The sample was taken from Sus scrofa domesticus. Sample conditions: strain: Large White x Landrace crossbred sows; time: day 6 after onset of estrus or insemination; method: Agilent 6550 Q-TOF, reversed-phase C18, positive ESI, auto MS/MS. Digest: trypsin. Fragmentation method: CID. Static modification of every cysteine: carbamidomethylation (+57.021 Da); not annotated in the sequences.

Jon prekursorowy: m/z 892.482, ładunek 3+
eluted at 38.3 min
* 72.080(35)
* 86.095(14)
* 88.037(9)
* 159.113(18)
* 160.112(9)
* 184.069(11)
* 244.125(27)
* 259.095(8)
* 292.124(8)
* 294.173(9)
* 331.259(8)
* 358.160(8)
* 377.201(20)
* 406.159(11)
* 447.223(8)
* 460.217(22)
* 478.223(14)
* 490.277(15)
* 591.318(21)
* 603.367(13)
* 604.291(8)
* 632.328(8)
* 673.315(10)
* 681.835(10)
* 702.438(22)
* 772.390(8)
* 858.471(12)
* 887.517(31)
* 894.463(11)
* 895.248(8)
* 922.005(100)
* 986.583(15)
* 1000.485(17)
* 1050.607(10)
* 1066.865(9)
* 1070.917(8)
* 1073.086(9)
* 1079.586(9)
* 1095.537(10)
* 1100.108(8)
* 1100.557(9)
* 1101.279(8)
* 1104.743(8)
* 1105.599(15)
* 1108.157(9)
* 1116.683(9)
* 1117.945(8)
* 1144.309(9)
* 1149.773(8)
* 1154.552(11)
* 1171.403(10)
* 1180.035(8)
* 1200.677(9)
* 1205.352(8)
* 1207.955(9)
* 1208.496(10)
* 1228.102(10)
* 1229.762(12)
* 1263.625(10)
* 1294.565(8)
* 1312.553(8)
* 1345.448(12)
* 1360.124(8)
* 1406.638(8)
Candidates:
1) SVGAYLPAVFEEVLDVVNAVILTEK	highly likely
Mods: none
Explained intensity: 38%
Bond coverage: 11 of 24
Order not fixed by the main ion series: S1-G3, A4-Y5, P7-V9, F10-E12, V13-L14, D15-V16, N18-A19, T23-K25
Assignments:
* 72.080(35) = imm V
* 86.095(14) = imm L/I
* 88.037(9) = unassigned
* 159.113(18) = a2
* 160.112(9) = unassigned
* 184.069(11) = unassigned
* 244.125(27) = b3
* 259.095(8) = unassigned
* 292.124(8) = unassigned
* 294.173(9) = unassigned
* 331.259(8) = unassigned
* 358.160(8) = int(EEV)
* 377.201(20) = y3
* 406.159(11) = int(FEE)
* 447.223(8) = int(AVFE)
* 460.217(22) = b5-H2O
* 478.223(14) = b5
* 490.277(15) = unassigned
* 591.318(21) = b6
* 603.367(13) = y5
* 604.291(8) = unassigned
* 632.328(8) = unassigned
* 673.315(10) = int(PAVFEE)
* 681.835(10) = unassigned
* 702.438(22) = y6
* 772.390(8) = unassigned
* 858.471(12) = b9
* 887.517(31) = y8
* 894.463(11) = unassigned
* 895.248(8) = unassigned
* 922.005(100) = unassigned
* 986.583(15) = y9
* 1000.485(17) = unassigned
* 1050.607(10) = unassigned
* 1066.865(9) = unassigned
* 1070.917(8) = unassigned
* 1073.086(9) = unassigned
* 1079.586(9) = unassigned
* 1095.537(10) = unassigned
* 1100.108(8) = unassigned
* 1100.557(9) = unassigned
* 1101.279(8) = unassigned
* 1104.743(8) = unassigned
* 1105.599(15) = unassigned
* 1108.157(9) = unassigned
* 1116.683(9) = unassigned
* 1117.945(8) = unassigned
* 1144.309(9) = unassigned
* 1149.773(8) = unassigned
* 1154.552(11) = unassigned
* 1171.403(10) = unassigned
* 1180.035(8) = unassigned
* 1200.677(9) = y11
* 1205.352(8) = unassigned
* 1207.955(9) = unassigned
* 1208.496(10) = unassigned
* 1228.102(10) = unassigned
* 1229.762(12) = unassigned
* 1263.625(10) = b12
* 1294.565(8) = unassigned
* 1312.553(8) = unassigned
* 1345.448(12) = unassigned
* 1360.124(8) = unassigned
* 1406.638(8) = unassigned